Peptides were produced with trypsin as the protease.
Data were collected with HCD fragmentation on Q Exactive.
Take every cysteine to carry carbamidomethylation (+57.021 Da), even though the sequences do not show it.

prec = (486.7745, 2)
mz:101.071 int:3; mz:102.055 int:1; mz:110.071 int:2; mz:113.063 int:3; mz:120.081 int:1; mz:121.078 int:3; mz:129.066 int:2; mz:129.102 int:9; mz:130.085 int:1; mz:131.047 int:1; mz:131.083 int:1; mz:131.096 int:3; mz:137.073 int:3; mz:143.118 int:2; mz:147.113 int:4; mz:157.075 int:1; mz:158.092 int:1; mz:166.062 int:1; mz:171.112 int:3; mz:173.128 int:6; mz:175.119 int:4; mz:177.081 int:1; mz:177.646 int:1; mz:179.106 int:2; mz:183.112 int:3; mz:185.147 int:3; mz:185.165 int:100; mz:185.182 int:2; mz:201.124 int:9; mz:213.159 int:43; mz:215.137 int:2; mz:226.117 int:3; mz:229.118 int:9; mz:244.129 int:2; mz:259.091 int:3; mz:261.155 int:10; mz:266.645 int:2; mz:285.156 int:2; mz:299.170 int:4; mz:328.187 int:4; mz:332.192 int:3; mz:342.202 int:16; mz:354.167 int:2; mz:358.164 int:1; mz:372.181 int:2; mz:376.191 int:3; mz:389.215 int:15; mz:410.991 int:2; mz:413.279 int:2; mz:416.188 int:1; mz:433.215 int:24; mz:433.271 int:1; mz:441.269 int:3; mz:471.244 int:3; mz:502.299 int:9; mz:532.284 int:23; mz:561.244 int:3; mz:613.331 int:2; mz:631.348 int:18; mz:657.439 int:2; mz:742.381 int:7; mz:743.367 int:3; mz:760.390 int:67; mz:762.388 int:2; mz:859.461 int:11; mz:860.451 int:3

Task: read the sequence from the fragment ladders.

The precursor ion (m/z 486.7745, charge 2+) has a neutral mass of 971.534 Da.

Reading the y ions from the C-terminus, with water plus a proton (19.018) as the start:
y1 147.113: +128.095 = K
y2 261.155: +114.042 = N
y3 332.192: +71.037 = A
y4 389.215: +57.023 = G
y5 502.299: +113.084 = L/I
y6 631.348: +129.049 = E
y7 760.390: +129.042 = E
y8 859.461: +99.071 = V
Remaining mass between the last y ion and MH+: 113.08 = L/I

The b ions, taken from the N-terminus, build up from a proton (1.007):
b2 213.159: +212.152 = a gap (could be L/I + V, in either order)
b3 342.202: +129.043 = E
b4 471.244: +129.042 = E

The matching peptide is LVEEIGANK; 971.529 Da is its calculated mass. The mass differences alone cannot distinguish L from I.

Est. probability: 99%
Matched peaks: 101.07 = internal GA-CO, 102.06 = Imm-E, 129.07 = internal GA, 129.10 = y1-H2O, 130.09 = y1-NH3, 143.12 = internal IG-CO, 147.11 = y1, 171.11 = internal IG, 185.17 = a2, 201.12 = internal VE-CO, 213.16 = b2, 229.12 = internal VE, 244.13 = y2-NH3, 259.09 = internal EE, 261.16 = y2, 332.19 = y3, 342.20 = b3, 358.16 = internal VEE, 389.22 = y4, 471.24 = b4, 502.30 = y5, 613.33 = y6-H2O, 631.35 = y6, 742.38 = y7-H2O, 743.37 = y7-NH3, 760.39 = y7, 859.46 = y8
Apparently also in the isolation window: IVEVVGGSGR/2 at m/z 486.78, with 175.12 = y1, 376.19 = y4, 433.22 = y5, 441.27 = b4, 532.28 = y6